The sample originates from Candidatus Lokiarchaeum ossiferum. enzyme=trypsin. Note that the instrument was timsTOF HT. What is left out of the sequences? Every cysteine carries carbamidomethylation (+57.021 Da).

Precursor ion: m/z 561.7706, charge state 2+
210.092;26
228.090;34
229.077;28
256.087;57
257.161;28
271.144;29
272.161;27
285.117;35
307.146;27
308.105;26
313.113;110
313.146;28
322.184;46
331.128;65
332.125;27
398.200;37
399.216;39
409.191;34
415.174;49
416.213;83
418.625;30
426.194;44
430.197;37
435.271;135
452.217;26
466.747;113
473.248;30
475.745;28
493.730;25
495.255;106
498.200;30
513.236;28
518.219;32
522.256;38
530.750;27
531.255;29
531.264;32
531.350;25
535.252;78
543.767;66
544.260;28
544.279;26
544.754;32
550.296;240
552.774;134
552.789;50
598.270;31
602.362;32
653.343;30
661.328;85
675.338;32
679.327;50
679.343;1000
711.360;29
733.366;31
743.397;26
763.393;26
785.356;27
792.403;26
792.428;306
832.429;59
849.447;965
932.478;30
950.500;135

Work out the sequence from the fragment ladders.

The 2+ precursor at m/z 561.7706 corresponds to a neutral mass of 1121.527 Da.

With water plus a proton (19.018) as the starting point, the y ladder from the C-terminus reads:
y2 322.184: +303.166 = possibly F + R (order not shown)
y3 435.271: +113.087 = L/I
y4 550.296: +115.025 = D
y5 679.343: +129.047 = E
y6 792.428: +113.085 = L/I
y7 849.447: +57.019 = G
y8 950.500: +101.053 = T
Delta mass, final y ion to intact peptide (MH+): 172.03 = possibly D + G (order not shown)

Combined: (172.03 Da)TGLEDL(303.166 Da). These steps give only the mass of each gap. Read L as L or I.

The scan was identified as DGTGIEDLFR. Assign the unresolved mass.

DG accounts for the 172.03 gap (calc. 172.048).
FR accounts for the 303.166 gap (calc. 303.170).
The peptide's calculated mass is 1121.535 Da.

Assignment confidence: almost certain
Peak assignments:
| m/z | ion |
|---|---|
| 322.184 | y2 |
| 435.271 | y3 |
| 550.296 | y4 |
| 679.343 | y5 |
| 792.428 | y6 |
| 849.447 | y7 |
| 950.500 | y8 |
| 475.745 | y8^2 |
| 331.128 | b4 |
| 661.328 | y5-H2O |
| 832.429 | y7-NH3 |
| 932.478 | y8-H2O |
| 466.747 | y8-H2O^2 |
| 495.255 | y9-H2O^2 |
| 313.113 | b4-H2O |
| 426.194 | b5-H2O |
| 552.774 | p-H2O^2 |
| 272.161 | int. TGI |